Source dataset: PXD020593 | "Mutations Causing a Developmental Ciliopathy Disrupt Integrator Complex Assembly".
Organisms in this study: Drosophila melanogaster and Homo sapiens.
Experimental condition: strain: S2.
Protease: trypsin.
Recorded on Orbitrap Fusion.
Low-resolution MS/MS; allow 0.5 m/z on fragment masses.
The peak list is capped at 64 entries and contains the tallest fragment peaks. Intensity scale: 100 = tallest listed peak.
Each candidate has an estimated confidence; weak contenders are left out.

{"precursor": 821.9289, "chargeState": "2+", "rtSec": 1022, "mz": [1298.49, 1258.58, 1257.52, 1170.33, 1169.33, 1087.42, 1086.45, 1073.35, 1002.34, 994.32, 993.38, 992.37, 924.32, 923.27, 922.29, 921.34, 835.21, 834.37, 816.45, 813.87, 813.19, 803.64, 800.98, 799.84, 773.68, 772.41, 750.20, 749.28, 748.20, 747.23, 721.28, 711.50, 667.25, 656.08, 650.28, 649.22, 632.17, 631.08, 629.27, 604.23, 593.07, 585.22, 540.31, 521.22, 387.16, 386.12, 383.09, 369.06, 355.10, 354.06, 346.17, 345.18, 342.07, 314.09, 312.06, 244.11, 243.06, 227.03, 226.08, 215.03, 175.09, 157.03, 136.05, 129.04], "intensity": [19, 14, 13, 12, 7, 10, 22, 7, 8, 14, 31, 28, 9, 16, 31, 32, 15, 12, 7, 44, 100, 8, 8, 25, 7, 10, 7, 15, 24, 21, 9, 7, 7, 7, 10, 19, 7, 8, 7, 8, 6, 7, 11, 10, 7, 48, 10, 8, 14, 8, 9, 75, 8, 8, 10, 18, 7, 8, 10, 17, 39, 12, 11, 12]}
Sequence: RNDALASASTVPDVAR
Conf.: near certain, 99%
Mods: none; Theoretical neutral mass: 1641.8434 Da; Precursor mass error: -0.1 ppm; Share of listed intensity explained: 42%; From protein: RNA-binding protein spenito (nito, Q7KMJ6); Protein positions: 614-629; Protein's organism: Drosophila melanogaster; Measured neutral mass: 1641.843 Da; Order not shown by the fragments: R1-D3, A4-A6, S7-V11, P12-D13, V14-A15
Fragment annotation: {"y_1": 175.09, "y_3": 345.18, "y_10": 1002.34, "y_13": 1257.52, "y_13^2+": 629.27, "b_3": 386.12, "b_11": 1086.45, "b_13": 1298.49, "y_1-H2O": 157.03, "y_5-NH3": 540.31, "b_3-NH3": 369.06, "a_1": 129.04, "a_2": 243.06, "prec-H2O^2+": 813.19, "prec-NH3^2+": 813.87, "b_3 M+1": 387.16, "b_11 M+1": 1087.42}